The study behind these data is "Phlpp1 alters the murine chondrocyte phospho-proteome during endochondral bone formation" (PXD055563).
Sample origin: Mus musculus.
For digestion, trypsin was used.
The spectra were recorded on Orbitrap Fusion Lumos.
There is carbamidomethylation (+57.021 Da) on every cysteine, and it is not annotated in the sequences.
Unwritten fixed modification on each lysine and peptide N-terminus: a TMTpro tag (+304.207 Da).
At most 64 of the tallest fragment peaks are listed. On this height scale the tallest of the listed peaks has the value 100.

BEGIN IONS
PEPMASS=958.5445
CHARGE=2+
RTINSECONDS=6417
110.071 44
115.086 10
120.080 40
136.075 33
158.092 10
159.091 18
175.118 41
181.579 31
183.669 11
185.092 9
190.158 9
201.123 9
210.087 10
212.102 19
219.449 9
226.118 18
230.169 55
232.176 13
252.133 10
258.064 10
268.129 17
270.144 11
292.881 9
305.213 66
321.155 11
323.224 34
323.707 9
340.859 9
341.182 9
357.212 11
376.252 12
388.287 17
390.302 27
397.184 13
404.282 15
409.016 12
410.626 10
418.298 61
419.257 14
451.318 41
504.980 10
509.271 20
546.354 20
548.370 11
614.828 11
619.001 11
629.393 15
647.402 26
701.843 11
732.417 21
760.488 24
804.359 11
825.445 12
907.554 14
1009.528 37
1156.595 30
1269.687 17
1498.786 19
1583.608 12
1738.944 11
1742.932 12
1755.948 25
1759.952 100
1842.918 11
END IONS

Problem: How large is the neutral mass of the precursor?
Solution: First m/z − 1.00728, then × 2: 1915.074 Da.

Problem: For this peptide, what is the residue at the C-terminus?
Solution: Arginine, symbol R.

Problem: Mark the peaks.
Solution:
305.21: cleaved tag
418.30: b(1)
175.12: y(1)
120.08: imm(F)
1009.53: y(9)
136.08: imm(Y)
1156.60: y(10)
390.30: a(1)
647.40: b(3)
760.49: b(4)
546.35: b(2)
1498.79: y(13)
1269.69: y(11)
629.39: b(3)-H2O
907.55: b(5)
825.45: y(7)
321.16: y(2)-NH3
158.09: y(1)-NH3

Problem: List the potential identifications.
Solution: LQTLFPSTVSTVYR 99%

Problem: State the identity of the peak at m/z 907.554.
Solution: The ion observed at m/z 907.554 is b(5). It represents the first 5 residues (LQTLF), charge 1+.

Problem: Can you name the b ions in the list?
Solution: b1, b2, b3, b4 and b5.

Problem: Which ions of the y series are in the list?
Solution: y1, y7, y9, y10, y11 and y13.